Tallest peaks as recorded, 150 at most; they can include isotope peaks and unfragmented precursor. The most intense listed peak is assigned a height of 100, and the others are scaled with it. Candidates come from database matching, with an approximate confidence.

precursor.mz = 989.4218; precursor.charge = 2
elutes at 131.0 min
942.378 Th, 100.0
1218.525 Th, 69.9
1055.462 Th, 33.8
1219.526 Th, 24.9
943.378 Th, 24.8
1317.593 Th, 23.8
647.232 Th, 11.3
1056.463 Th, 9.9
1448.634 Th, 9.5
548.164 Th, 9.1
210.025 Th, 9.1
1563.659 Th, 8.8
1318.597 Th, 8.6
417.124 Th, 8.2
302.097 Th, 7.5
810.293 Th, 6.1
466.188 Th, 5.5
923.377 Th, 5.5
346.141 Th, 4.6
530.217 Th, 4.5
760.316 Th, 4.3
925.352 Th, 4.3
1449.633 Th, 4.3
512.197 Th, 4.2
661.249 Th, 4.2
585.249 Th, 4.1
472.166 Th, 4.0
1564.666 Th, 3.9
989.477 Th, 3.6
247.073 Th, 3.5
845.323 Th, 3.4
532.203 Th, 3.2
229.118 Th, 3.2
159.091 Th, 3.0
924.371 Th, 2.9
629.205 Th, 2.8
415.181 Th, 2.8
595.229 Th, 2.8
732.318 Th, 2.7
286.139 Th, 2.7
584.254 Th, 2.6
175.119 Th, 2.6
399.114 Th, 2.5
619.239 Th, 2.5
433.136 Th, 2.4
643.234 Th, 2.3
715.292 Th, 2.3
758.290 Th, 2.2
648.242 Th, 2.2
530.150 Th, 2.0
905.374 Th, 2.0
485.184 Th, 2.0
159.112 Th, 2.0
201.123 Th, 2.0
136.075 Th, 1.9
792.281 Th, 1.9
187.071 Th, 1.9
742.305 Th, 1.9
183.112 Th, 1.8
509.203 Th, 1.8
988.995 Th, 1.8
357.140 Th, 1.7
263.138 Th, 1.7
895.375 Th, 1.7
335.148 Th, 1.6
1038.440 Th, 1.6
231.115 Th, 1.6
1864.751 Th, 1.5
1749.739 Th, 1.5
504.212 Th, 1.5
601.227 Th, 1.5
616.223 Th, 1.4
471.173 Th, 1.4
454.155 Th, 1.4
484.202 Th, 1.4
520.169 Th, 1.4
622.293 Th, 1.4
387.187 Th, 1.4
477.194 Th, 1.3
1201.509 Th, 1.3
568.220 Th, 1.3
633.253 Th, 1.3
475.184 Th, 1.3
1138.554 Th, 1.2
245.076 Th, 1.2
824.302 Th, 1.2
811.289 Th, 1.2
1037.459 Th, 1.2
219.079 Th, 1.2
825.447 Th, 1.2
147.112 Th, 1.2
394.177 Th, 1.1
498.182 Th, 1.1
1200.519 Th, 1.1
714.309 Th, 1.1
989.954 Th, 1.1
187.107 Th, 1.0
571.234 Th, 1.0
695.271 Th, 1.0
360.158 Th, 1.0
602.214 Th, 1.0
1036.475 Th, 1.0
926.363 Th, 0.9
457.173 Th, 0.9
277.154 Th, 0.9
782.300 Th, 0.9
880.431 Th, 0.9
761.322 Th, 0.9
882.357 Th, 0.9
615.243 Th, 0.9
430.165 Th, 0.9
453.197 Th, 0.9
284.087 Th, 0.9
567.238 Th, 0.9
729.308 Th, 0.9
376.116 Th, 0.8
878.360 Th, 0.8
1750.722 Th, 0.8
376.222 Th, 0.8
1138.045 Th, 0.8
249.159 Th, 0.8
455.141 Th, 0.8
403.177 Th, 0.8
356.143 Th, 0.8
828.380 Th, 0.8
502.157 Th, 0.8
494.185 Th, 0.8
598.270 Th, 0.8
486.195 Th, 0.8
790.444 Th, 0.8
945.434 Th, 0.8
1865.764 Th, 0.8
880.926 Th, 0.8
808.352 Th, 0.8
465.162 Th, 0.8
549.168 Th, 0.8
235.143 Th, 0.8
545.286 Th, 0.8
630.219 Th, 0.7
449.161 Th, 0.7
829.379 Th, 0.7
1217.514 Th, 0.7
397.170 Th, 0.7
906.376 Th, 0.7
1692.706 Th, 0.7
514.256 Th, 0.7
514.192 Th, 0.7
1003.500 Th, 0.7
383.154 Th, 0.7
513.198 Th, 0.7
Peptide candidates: {"IN(deam)GEDMVYLPSYEMC(cam)R": "near certain, 99%"}
PTMs: deamidation on N2 and carbamidomethylation on C15
Explained intensity: 75%
Source protein: Protein smoothened (smo, P91682)
Ion assignments:
136.075 Imm-Y
175.119 y1
187.071 int(GE)
201.123 a2
219.079 int(DM-CO)
229.118 b2
231.115 int(MV)
235.143 int(VY-CO)
245.076 int(ED)
247.073 int(DM)
249.159 int(YL-CO)
263.138 int(VY)
277.154 int(YL)
284.087 int(N(deam)GE-H2O)
286.139 b3
302.097 int(N(deam)GE)
335.148 y2
346.141 int(DMV)
376.116 int(EDM)
376.222 int(VYL)
387.187 a4
394.177 int(MVY)
397.170 b4-H2O
415.181 b4
417.124 int(N(deam)GED)
433.136 int(GEDM)
449.161 y3-NH3
466.188 y3
475.184 int(EDMV)
477.194 int(PSYE)
509.203 int(DMVY)
512.197 b5-H2O
513.198 b5-H2O 13C
595.229 y4
633.253 a6
643.234 b6-H2O
661.249 b6
732.318 a7
742.305 b7-H2O
758.290 y5
760.316 b7
761.322 b7 13C
845.323 y6
905.374 b8-H2O
906.376 b8-H2O 13C
923.377 b8
925.352 y7-NH3
926.363 y7-NH3 13C
942.378 y7
943.378 y7 13C
1037.459 y8-H2O
1038.440 y8-NH3
1055.462 y8
1056.463 y8 13C
1200.519 y9-H2O
1201.509 y9-NH3
1218.525 y9
1219.526 y9 13C
1317.593 y10
1318.597 y10 13C
1448.634 y11
1449.633 y11 13C
1563.659 y12
1564.666 y12 13C
1692.706 y13
1864.751 y15
1865.764 y15 13C

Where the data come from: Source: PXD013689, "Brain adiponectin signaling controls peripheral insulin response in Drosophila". Sample source (organism): Drosophila melanogaster. The sample: material: whole larvae lysate; extract: anti-Myc immunoprecipitation. The digestion used trypsin. The instrument was Q Exactive.